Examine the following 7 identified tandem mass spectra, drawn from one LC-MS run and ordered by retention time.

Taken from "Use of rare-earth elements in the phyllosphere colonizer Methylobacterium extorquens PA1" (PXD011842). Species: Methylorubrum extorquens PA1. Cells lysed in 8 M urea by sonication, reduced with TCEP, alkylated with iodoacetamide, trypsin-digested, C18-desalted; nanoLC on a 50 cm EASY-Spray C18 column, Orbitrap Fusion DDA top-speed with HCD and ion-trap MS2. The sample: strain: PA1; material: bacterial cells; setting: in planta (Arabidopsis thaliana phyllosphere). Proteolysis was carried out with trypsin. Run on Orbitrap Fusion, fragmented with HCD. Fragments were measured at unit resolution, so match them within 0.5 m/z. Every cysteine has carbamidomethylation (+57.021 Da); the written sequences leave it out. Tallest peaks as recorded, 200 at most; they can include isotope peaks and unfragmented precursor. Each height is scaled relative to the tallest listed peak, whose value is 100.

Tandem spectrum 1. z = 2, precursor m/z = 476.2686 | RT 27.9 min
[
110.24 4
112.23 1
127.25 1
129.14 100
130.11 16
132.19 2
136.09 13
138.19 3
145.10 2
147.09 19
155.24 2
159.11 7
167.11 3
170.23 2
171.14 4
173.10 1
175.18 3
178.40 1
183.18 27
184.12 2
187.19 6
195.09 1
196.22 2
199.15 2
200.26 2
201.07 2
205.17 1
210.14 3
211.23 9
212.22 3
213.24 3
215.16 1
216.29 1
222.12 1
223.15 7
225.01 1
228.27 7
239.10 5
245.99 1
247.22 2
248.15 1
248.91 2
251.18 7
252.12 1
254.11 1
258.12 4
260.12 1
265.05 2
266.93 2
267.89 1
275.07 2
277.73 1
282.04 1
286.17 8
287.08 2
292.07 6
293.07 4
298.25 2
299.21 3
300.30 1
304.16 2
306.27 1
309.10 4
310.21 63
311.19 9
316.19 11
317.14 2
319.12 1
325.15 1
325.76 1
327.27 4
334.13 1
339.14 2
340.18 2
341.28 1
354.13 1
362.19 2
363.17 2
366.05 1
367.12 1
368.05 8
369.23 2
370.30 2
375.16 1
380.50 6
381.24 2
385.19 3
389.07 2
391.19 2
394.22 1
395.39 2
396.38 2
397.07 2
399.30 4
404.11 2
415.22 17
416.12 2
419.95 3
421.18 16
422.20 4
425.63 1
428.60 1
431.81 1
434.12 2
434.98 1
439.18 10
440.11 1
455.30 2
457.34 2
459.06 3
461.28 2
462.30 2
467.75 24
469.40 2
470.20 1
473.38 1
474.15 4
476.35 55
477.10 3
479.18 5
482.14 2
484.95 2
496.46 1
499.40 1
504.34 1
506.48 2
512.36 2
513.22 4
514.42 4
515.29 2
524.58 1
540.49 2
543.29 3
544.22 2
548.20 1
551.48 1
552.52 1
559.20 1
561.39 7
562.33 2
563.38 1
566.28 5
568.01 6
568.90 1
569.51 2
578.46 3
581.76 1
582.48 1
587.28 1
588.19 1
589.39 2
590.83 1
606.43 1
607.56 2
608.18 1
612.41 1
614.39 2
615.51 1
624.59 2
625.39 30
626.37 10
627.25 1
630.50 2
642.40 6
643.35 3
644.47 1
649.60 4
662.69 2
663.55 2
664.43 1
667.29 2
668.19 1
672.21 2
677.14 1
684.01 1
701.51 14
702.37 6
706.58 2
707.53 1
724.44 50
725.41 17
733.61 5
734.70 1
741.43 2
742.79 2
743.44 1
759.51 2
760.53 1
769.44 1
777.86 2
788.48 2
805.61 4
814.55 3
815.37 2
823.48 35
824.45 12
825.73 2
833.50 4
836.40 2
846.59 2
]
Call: KVVWEYK - 99%
Matched intensity: 42%
Explained peaks:
129.14  y1-H2O
136.09  Imm-Y
147.09  y1
159.11  Imm-W
210.14  b2-H2O
211.23  b2-NH3
228.27  b2
299.21  a3
310.21  y2
327.27  b3
421.18  y3-H2O
439.18  y3
440.11  y3 M+1
625.39  y4 or b5-NH3
642.40  b5
643.35  b5 M+1
724.44  y5
725.41  y5 M+1
823.48  y6
824.45  y6 M+1

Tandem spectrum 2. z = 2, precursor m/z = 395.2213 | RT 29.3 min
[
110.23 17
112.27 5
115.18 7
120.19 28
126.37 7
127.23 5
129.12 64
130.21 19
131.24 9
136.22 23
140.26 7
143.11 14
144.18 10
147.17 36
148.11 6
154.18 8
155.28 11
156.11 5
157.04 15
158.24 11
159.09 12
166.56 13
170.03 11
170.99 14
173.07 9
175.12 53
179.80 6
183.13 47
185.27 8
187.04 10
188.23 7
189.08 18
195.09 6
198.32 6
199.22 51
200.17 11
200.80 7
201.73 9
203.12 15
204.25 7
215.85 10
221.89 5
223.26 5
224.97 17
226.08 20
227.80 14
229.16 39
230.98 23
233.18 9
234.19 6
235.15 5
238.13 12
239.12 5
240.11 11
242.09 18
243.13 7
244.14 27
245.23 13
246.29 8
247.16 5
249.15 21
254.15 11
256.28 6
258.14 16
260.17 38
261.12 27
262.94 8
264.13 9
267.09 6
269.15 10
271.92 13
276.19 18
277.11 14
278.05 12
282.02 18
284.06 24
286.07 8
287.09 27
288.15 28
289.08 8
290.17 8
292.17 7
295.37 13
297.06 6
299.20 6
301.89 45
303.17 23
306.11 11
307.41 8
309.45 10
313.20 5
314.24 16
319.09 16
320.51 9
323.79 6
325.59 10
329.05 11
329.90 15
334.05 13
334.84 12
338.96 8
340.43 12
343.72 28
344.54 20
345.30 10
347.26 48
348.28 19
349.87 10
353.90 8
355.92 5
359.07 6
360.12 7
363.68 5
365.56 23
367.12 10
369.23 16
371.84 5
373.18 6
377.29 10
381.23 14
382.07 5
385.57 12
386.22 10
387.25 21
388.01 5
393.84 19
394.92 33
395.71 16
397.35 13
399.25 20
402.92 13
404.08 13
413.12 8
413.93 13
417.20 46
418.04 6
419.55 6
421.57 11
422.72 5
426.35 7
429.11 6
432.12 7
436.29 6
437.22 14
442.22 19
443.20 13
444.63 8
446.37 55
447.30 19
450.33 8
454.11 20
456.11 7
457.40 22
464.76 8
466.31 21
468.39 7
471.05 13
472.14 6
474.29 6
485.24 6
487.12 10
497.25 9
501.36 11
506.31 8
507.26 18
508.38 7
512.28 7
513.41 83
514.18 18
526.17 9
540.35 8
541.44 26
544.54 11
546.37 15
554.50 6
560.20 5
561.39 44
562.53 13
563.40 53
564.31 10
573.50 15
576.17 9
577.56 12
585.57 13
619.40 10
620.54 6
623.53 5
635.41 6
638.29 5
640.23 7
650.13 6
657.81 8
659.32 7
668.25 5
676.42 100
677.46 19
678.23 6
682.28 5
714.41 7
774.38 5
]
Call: IDDVSLK - 99%
Matched intensity: 17%
Explained peaks:
129.12  y1-H2O
147.17  y1
229.16  b2
260.17  y2
347.26  y3
386.22  prec-H2O++
446.37  y4
447.30  y4 M+1
512.28  b5-H2O
561.39  y5
562.53  y5 M+1
676.42  y6
677.46  y6 M+1

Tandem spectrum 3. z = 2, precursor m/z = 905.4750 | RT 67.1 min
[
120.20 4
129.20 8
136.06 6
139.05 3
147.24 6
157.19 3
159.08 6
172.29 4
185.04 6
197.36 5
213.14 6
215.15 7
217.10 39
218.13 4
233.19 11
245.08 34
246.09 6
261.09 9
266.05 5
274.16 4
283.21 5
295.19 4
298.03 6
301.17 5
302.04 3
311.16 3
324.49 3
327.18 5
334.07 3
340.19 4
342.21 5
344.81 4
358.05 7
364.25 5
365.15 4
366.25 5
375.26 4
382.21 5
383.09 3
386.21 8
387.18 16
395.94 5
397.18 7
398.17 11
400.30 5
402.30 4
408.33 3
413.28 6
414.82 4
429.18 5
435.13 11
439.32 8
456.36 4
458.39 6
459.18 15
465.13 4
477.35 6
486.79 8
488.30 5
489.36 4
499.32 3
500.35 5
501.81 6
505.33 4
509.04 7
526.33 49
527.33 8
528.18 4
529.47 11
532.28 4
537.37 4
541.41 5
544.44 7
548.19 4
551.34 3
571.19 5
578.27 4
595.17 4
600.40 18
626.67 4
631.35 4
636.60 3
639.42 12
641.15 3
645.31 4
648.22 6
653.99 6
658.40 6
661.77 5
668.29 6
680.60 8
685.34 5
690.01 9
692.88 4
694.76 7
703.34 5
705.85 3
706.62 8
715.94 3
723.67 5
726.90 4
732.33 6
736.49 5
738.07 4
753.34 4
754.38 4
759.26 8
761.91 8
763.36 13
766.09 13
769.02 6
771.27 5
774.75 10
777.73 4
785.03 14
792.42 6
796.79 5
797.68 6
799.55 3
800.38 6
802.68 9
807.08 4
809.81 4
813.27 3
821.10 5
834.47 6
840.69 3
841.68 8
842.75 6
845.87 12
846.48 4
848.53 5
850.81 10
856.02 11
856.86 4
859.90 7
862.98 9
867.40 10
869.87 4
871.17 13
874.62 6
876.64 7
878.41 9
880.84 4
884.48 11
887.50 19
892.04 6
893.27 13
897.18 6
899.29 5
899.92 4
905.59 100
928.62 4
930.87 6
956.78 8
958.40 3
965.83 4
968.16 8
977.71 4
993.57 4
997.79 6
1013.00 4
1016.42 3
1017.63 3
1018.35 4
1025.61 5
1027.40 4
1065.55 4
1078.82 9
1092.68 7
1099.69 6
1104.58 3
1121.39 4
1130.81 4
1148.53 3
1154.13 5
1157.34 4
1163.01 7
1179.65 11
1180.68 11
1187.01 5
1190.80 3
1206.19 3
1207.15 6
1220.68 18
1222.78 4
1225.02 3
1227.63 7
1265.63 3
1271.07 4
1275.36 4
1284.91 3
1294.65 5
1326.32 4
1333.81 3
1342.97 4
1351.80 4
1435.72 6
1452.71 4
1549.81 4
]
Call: MIITGDPSQIDLPPGQK - 99%
Matched intensity: 17%
Explained peaks:
147.24  y1
217.10  a2
245.08  b2
340.19  b3-H2O
429.18  y4
459.18  b4
488.30  a5
526.33  y5
527.33  y5 M+1
631.35  b6
639.42  y6
754.38  y7
867.40  y8
1065.55  y10-NH3
1179.65  y11
1294.65  y12
1333.81  y13-H2O
1351.80  y13
1435.72  y14-NH3
1452.71  y14

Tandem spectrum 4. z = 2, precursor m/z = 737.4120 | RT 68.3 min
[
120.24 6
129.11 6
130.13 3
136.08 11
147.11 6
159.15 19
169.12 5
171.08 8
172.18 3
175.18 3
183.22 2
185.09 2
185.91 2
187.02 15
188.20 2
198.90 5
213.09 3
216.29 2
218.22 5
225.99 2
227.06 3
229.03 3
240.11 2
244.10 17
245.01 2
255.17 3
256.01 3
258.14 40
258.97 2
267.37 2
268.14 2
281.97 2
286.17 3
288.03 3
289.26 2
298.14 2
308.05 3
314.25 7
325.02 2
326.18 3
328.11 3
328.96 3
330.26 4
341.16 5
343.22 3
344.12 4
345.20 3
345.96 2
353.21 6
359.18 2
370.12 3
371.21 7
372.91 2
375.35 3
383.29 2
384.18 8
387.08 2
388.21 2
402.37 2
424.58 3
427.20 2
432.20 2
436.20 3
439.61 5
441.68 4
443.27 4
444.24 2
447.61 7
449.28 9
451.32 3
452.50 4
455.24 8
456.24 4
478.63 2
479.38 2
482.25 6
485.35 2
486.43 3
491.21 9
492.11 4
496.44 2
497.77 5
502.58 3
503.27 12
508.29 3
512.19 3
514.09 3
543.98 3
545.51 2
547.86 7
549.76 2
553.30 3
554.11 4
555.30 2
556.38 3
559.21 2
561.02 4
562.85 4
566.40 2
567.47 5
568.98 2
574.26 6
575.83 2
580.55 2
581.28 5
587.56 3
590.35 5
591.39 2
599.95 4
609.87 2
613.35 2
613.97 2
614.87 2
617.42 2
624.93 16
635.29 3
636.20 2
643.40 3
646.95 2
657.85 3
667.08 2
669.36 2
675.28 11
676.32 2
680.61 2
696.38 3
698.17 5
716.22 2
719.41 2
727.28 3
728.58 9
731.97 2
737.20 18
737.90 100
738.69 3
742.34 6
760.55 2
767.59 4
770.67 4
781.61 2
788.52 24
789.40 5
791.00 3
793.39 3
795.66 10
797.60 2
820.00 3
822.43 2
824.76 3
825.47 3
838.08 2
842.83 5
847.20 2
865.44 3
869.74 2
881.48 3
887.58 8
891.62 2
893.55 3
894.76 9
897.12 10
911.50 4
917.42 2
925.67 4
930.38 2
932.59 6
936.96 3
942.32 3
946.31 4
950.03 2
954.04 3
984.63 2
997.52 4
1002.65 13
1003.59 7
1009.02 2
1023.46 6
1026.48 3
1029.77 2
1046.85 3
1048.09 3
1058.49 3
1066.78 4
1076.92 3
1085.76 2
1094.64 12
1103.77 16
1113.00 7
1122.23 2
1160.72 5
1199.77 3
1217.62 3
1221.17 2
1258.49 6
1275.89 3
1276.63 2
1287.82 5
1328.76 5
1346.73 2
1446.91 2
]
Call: SVALTDVLTATGTPK - 99%
Matched intensity: 27%
Explained peaks:
129.11  y1-H2O
147.11  y1
159.15  a2
169.12  b2-H2O
187.02  b2
227.06  y2-NH3
240.11  b3-H2O
244.10  y2
258.14  b3
343.22  a4
353.21  b4-H2O
371.21  b4
384.18  y4-H2O
402.37  y4
503.27  y5
559.21  a6
574.26  y6
675.28  y7
676.32  y7 M+1
728.58  prec-H2O++
788.52  y8
789.40  y8 M+1
887.58  y9
984.63  y10-H2O
1002.65  y10
1003.59  y10 M+1
1103.77  y11
1287.82  y13

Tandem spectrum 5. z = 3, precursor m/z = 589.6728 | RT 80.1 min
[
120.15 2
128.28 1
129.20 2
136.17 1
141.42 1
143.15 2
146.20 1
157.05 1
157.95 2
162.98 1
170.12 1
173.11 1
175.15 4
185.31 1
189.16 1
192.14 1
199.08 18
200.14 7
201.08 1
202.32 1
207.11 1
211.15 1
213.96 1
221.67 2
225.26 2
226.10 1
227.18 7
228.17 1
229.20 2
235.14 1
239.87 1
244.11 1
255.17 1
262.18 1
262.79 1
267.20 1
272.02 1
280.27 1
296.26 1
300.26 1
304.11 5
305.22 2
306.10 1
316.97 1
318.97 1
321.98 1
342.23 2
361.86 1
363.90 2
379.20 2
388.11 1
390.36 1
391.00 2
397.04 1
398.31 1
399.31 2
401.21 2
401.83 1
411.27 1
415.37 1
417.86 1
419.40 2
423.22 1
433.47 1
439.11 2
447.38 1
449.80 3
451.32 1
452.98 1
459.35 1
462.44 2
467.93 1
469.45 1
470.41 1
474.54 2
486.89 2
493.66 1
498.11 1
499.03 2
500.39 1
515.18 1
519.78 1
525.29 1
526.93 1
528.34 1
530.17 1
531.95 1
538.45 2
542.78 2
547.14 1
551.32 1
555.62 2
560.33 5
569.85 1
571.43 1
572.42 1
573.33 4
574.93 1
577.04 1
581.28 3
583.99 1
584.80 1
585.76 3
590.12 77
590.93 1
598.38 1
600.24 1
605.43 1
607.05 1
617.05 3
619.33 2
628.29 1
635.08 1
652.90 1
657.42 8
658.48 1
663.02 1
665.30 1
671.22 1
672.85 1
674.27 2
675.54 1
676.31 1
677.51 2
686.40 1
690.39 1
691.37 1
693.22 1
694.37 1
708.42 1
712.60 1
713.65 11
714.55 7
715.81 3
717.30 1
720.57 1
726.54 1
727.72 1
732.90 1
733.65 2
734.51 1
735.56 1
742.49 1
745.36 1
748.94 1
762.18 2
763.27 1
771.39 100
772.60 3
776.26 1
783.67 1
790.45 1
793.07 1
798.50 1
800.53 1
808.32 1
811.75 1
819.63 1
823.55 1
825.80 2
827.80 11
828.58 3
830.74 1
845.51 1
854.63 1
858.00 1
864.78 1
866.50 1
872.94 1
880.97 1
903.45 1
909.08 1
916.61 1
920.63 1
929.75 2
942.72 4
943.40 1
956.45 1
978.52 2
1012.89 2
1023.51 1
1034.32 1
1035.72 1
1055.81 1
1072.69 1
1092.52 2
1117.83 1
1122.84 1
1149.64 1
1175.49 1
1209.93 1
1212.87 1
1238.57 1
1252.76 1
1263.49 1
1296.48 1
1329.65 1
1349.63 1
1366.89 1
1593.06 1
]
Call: LIDITRLPLGEIEER - 99%
Matched intensity: 34%
Explained peaks:
175.15  y1
199.08  a2
227.18  b2
304.11  y2
713.65  y12++
771.39  y13++
827.80  y14++
942.72  y8

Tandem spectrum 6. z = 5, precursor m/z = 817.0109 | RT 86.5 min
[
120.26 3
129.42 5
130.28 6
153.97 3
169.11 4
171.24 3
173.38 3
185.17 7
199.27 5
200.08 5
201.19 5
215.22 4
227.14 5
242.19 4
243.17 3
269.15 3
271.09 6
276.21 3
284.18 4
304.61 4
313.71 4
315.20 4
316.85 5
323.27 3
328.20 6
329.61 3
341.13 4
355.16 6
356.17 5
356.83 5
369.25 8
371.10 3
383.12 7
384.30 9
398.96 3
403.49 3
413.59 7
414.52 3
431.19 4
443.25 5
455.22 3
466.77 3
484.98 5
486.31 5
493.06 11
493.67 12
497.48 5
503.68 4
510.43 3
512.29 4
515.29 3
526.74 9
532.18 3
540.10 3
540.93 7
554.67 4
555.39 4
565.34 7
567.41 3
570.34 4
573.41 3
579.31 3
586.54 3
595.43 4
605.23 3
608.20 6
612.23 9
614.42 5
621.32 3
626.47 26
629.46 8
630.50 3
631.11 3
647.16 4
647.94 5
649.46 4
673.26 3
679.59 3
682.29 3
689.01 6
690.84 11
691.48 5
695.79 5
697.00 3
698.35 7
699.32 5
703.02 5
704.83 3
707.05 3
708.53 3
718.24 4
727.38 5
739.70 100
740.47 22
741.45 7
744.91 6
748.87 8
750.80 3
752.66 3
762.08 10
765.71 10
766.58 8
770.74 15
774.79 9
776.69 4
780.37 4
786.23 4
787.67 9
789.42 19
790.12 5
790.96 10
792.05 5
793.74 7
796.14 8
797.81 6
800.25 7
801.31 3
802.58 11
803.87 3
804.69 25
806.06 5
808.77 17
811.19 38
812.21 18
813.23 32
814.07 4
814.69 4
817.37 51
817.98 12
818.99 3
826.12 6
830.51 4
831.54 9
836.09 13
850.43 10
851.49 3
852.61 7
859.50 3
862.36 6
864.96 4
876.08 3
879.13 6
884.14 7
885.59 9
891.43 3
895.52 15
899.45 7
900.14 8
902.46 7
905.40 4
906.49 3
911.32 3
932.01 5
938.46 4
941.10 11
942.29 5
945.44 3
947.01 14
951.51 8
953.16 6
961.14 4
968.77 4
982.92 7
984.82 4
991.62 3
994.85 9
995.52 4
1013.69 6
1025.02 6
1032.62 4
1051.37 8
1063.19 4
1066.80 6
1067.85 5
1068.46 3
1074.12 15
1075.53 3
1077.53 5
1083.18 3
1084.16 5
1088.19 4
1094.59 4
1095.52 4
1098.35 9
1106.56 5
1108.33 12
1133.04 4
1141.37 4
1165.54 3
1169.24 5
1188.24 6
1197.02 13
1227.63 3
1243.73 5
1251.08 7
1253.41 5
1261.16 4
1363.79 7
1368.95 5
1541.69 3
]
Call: EMGADERDPPFFFLKPADTVQIVPEGVTVEHPYPPR - 90%
Matched intensity: 22%
Explained peaks:
369.25  y3
612.23  y5-NH3
626.47  y11++
629.46  y5
630.50  y5 M+1
690.84  y12++
739.70  y13++
770.74  b13++
789.42  b7
813.23  prec-H2O^5
836.09  b22+++
895.52  y7
1074.12  b19-H2O++
1095.52  y9
1098.35  b10
1197.02  b21++

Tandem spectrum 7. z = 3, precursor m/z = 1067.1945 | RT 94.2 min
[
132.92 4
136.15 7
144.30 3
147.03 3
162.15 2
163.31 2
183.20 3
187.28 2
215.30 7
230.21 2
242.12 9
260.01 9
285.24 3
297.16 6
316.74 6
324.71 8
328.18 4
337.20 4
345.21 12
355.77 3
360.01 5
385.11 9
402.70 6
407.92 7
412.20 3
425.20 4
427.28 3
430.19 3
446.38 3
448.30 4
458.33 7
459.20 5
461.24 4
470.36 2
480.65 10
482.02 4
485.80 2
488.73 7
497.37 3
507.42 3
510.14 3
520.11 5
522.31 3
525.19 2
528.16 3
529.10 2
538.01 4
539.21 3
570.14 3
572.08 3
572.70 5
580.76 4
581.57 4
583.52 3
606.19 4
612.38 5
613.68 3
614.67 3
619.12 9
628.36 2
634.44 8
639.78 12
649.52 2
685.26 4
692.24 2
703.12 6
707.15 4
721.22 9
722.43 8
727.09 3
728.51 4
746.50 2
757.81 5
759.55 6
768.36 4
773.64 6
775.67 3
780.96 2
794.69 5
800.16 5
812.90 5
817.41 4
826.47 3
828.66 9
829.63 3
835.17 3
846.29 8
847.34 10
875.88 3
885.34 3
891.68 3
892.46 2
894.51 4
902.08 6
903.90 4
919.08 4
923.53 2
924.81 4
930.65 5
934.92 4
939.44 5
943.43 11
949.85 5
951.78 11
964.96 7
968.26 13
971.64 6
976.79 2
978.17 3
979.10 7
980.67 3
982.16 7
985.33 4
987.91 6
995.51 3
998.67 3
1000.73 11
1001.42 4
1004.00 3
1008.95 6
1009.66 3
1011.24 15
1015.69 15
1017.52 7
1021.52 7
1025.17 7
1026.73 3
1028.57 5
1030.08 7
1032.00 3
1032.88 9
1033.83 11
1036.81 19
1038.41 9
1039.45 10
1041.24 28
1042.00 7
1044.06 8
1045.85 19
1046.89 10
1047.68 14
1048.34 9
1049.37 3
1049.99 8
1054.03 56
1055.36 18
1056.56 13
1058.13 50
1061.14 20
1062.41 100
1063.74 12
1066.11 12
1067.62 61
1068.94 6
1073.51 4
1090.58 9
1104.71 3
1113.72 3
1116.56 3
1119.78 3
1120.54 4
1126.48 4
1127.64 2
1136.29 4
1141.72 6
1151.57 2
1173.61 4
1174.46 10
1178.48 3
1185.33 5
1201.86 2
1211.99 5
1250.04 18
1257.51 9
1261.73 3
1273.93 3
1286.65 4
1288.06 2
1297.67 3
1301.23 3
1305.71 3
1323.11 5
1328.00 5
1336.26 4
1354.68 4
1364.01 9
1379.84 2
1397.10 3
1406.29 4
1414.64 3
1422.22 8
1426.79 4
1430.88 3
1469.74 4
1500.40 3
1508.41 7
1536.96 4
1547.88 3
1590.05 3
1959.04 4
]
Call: LAGMTGTASTEADEFAEIYKLDVVDIPTNK - 90%
Matched intensity: 9%
Explained peaks:
136.15  Imm-Y
147.03  y1
242.12  b3
345.21  y3-NH3 or a4
943.43  y26+++
1000.73  y9
1055.36  y18++
1061.14  prec-H2O+++
1090.58  y19++
1113.72  y10
1257.51  b24++
1364.01  y25++